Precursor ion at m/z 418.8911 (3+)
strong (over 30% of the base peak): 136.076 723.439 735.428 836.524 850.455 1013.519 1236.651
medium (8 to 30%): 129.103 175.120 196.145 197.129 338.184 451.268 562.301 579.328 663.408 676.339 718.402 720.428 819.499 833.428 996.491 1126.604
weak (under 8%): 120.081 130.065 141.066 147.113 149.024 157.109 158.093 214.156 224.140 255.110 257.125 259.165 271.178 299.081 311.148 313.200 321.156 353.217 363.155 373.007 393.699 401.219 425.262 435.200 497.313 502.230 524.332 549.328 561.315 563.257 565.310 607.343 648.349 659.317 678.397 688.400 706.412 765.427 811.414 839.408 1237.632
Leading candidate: QLYDRQLYR
ID confidence: 0.99
Alternatives: none found
Modified residues: none
Molecular formula: C56H87N17O16
Mass error: -0.2 ppm
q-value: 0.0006
Organism: Homo sapiens
Order taken from the database: none
Ion assignments: [(136.076, "immonium Y"), (157.109, "y1-18"), (158.093, "y1-17"), (175.120, "y1"), (214.156, "a2"), (224.140, "b2-18"), (321.156, "y2-17"), (338.184, "y2"), (393.699, "b6-18^2"), (435.200, "int. YDR"), (451.268, "y3"), (502.230, "b4-18"), (561.315, "y4-18"), (562.301, "y4-17"), (563.257, "int. YDRQ"), (579.328, "y4"), (648.349, "a5"), (659.317, "b5-17"), (676.339, "b5"), (718.402, "y5-17"), (735.428, "y5"), (833.428, "y6-17"), (850.455, "y6"), (996.491, "y7-17"), (1013.519, "y7"), (1126.604, "y8")]

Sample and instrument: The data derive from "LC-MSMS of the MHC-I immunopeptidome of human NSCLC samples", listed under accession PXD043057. Biological source: Homo sapiens. The sample: material: lung tumor tissue; clinical group: non-small cell lung carcinoma; extract: MHC class I immunoprecipitation (W6/32), eluted peptides. Protease: none. The peptides were measured on orbitrap.